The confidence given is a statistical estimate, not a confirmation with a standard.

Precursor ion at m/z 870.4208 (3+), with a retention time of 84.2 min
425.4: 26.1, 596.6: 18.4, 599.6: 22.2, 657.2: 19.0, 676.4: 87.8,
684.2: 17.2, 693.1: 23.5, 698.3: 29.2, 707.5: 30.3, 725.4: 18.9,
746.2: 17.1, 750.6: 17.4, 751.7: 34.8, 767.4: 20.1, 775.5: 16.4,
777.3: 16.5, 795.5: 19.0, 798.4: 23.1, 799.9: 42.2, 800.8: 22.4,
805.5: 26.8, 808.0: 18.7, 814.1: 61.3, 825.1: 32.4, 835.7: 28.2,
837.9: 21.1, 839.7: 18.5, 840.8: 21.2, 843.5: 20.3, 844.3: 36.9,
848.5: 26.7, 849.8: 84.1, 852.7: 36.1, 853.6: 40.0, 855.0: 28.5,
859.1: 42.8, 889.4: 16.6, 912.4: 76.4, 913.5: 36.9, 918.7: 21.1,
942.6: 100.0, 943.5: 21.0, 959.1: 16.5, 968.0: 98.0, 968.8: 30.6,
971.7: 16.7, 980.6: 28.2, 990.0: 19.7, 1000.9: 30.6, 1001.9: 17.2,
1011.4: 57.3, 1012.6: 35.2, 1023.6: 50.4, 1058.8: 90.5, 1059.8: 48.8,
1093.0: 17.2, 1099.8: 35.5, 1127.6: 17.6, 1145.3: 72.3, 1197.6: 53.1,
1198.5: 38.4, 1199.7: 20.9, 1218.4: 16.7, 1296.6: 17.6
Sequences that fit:
1) GIWHN[Deamidated]DNKSFLVWVNEEDHLR | 85%
2) GIWHNDN[Deamidated]KSFLVWVNEEDHLR | 10%
The peaks do not settle the modification site.
Mods: deamidation on N5
Molecular formula: C118H169N33O35
Calculated monoisotopic mass: 2608.2459 Da
Precursor mass error: -2.0 ppm
Bonds covered: 9 of 20
Protein: Creatine kinase M-type (Ckm, P07310)
Protein positions: 216-236
Order not shown by the fragments: G1-H4, D6-L11, E16-D18, H19-L20
Matched peaks (best match):
425.4: 26.1 y3, 596.6: 18.4 none, 599.6: 22.2 none, 657.2: 19.0 b11^2+, 676.4: 87.8 none,
684.2: 17.2 none, 693.1: 23.5 none, 698.3: 29.2 none, 707.5: 30.3 none, 725.4: 18.9 none,
746.2: 17.1 none, 750.6: 17.4 none, 751.7: 34.8 none, 767.4: 20.1 none, 775.5: 16.4 none,
777.3: 16.5 none, 795.5: 19.0 none, 798.4: 23.1 y6, 799.9: 42.2 b13^2+, 800.8: 22.4 none,
805.5: 26.8 none, 808.0: 18.7 none, 814.1: 61.3 none, 825.1: 32.4 none, 835.7: 28.2 none,
837.9: 21.1 none, 839.7: 18.5 none, 840.8: 21.2 none, 843.5: 20.3 none, 844.3: 36.9 none,
848.5: 26.7 none, 849.8: 84.1 b14^2+, 852.7: 36.1 none, 853.6: 40.0 none, 855.0: 28.5 none,
859.1: 42.8 none, 889.4: 16.6 none, 912.4: 76.4 y7, 913.5: 36.9 y7 M+1, 918.7: 21.1 none,
942.6: 100.0 none, 943.5: 21.0 none, 959.1: 16.5 none, 968.0: 98.0 none, 968.8: 30.6 none,
971.7: 16.7 none, 980.6: 28.2 none, 990.0: 19.7 none, 1000.9: 30.6 y16^2+, 1001.9: 17.2 none,
1011.4: 57.3 y8, 1012.6: 35.2 y8 M+1, 1023.6: 50.4 none, 1058.8: 90.5 y17^2+, 1059.8: 48.8 none,
1093.0: 17.2 b18^2+, 1099.8: 35.5 none, 1127.6: 17.6 none, 1145.3: 72.3 none, 1197.6: 53.1 y9,
1198.5: 38.4 y9 M+1, 1199.7: 20.9 none, 1218.4: 16.7 b20^2+, 1296.6: 17.6 y10

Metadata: The material is from Mus musculus. The protein sample was treated with trypsin for digestion. The measurements used LTQ Orbitrap Elite as the mass spectrometer and CID for fragmentation. Fragment masses are of low resolution, good to about 0.5 m/z.